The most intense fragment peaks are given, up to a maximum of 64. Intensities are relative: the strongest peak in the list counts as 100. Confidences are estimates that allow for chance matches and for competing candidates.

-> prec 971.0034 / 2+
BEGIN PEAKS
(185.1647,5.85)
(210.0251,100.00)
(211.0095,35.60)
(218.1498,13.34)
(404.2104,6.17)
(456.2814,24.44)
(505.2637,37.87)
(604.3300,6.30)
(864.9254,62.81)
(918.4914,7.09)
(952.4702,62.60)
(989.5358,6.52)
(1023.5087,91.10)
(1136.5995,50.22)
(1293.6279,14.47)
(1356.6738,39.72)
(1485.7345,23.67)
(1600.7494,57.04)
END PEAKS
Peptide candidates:
1. VLKDEGYIAGYQVTADAK [fairly confident]
2. VLKDEGYIAGYQVTGEAK [doubtful]
Different peptides fit this precursor.
Mods: none
Elemental formula: C87H137N21O29
Monoisotopic mass: 1939.9891 Da
Mass error: +1.6 ppm
Matched intensity: 77%
Measured neutral mass: 1939.992 Da
Residues whose order the peaks leave open: V1-L2, G6-Y7, G10-Q12, A15-D16, A17-K18
Peak identities (first sequence): 185.1647 a2 | 218.1498 y2 | 404.2104 y4 | 456.2814 b4 | 505.2637 y5 | 604.3300 y6 | 864.9254 y16^2 | 918.4914 b8 | 952.4702 y9 | 989.5358 b9 | 1023.5087 y10 | 1136.5995 y11 | 1356.6738 y13 | 1485.7345 y14 | 1600.7494 y15

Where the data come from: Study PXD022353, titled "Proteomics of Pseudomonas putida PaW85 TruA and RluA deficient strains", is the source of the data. Organism of origin: Pseudomonas putida KT2440. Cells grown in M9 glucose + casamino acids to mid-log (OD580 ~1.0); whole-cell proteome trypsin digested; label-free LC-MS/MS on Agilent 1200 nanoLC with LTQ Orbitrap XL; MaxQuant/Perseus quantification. The proteins were cleaved with trypsin. Spectra from LTQ Orbitrap XL.